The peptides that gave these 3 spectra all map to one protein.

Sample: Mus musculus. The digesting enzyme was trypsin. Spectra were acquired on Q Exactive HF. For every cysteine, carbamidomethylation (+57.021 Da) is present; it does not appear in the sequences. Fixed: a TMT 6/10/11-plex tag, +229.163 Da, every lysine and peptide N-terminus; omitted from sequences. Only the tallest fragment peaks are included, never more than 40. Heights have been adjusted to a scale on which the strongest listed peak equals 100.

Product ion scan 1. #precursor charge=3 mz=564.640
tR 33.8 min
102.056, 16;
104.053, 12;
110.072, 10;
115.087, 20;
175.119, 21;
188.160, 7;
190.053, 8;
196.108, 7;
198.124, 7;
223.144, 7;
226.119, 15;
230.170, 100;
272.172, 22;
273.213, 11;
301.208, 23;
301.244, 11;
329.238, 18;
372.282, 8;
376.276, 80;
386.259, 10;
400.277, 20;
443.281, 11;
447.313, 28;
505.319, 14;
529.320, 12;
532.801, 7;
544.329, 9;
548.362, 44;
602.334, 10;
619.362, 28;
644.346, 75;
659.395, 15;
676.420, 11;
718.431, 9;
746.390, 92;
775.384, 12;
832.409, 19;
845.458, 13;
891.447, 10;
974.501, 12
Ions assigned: 376.276 (y1 +K) | 447.313 (y2 +A) | 548.362 (y3 +T) | 676.420 (y4 +Q) | 301.208 (b1 +A) | 400.277 (b2 +V) | 529.320 (b3 +E) | 644.346 (b4 +D) | 775.384 (b5 +M) | 832.409 (b6 +G) | 659.395 (y4-NH3) | 273.213 (a1) | 372.282 (a2) | 198.124 (int(PQ-CO)) | 226.119 (int(PQ)) | 102.056 (imm(E)) | 104.053 (imm(M)) | 230.170 (whole tag)
Putative IDs:
  AVEDMGSPQTAK (99%)

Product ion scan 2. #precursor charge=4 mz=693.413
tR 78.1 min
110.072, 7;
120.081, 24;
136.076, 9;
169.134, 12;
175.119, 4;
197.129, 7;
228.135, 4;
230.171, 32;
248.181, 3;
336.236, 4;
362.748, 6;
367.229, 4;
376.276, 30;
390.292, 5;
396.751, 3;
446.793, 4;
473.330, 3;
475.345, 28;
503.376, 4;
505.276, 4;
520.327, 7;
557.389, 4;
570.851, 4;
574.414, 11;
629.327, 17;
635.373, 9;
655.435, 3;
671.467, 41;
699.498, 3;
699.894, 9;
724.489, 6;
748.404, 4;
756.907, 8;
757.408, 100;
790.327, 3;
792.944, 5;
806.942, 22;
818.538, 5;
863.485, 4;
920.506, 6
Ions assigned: 376.276 (y1 +K) | 475.345 (y2 +V) | 574.414 (y3 +V) | 671.467 (y4 +P) | 336.236 (y4++) | 818.538 (y5 +F) | 367.229 (b1 +H) | 724.489 (b2 +K) | 362.748 (b2++) | 446.793 (b4++ +PA) | 520.327 (b5++ +F) | 570.851 (b6++ +T) | 635.373 (b7++ +E) | 699.894 (b8++ +E) | 757.408 (b9++ +D) | 505.276 (b9+++) | 806.942 (b10++ +V) | 863.485 (b11++ +L) | 920.506 (b12++ +N) | 557.389 (y3-NH3) | 748.404 (b9-H2O++) | 169.134 (int(PV-CO)) | 197.129 (int(PV)) | 228.135 (int(LN)) | 110.072 (imm(H)) | 120.081 (imm(F)) | 230.171 (whole tag)
Putative IDs:
  HKPAFTEEDVLNIFPVVK (99%)

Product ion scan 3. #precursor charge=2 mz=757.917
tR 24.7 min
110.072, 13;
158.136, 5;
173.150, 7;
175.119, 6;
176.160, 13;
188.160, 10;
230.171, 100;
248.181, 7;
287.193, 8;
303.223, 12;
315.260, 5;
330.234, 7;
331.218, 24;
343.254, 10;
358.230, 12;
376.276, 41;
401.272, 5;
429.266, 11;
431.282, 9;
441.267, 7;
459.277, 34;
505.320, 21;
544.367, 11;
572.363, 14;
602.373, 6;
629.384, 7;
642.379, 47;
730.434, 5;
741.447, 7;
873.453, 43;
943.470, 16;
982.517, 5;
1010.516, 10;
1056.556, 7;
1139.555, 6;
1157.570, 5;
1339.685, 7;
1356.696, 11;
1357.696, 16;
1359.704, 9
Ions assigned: 376.276 (y1 +K) | 505.320 (y2 +E) | 642.379 (y3 +H) | 943.470 (y6 +GED) | 1056.556 (y7 +L) | 331.218 (b1 +T) | 459.277 (b2 +Q) | 572.363 (b3 +L) | 629.384 (b4 +G) | 873.453 (b6 +ED) | 1010.516 (b7 +H) | 1139.555 (b8 +E) | 441.267 (b2-H2O) | 303.223 (a1) | 431.282 (a2) | 544.367 (a3) | 982.517 (a7) | 110.072 (imm(H)) | 230.171 (whole tag)
Putative IDs:
  TQLGEDHEK (99%)

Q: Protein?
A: Clustered mitochondria protein homolog (Cluh, Q5SW19).

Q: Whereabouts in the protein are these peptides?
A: HKPAFTEEDVLNIFPVVK (954-971), TQLGEDHEK (1180-1188), AVEDMGSPQTAK (1294-1305).

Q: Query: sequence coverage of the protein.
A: The peptides cover 39 of the 1315 residues, i.e. 3%.